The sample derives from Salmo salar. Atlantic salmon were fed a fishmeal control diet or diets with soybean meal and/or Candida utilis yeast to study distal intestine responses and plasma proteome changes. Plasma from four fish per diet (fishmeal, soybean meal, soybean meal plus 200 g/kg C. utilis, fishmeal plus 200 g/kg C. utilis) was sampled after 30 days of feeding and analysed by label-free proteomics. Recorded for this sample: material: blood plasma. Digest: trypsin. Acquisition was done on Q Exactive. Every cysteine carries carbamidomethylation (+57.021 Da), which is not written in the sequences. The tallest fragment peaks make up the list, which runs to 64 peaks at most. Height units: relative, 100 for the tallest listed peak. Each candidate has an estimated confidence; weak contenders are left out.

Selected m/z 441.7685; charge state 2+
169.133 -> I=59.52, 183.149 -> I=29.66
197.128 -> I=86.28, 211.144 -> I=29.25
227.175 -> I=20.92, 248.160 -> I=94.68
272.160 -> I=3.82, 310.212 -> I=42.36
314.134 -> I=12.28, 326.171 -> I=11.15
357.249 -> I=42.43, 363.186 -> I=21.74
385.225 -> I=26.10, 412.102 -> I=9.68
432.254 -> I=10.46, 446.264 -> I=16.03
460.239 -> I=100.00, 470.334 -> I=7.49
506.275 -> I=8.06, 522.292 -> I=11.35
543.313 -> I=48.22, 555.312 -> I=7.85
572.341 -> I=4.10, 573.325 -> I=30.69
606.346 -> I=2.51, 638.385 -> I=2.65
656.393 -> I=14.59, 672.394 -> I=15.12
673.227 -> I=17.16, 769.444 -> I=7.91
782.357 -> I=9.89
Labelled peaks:
internal PV-CO 169.13
a2+ 183.15
internal PV 197.13
b2+ 211.14
y2+ 248.16
b3+ 310.21
internal PN(deam)T 314.13
internal IPN(deam) 326.17
y3+ 363.19
y7++ 385.23
y4+ 460.24
internal PVIPN(deam) 522.29
y5-H2O+ 555.31
y5+ 573.33
y6+ 672.39
y7+ 769.44
Shortlist:
- IPVIPN(deam)TK (secure)
Formula: C41H71N9O12; Monoisotopic mass: 881.5222 Da; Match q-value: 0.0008; Stretches of unproven order: T7-K8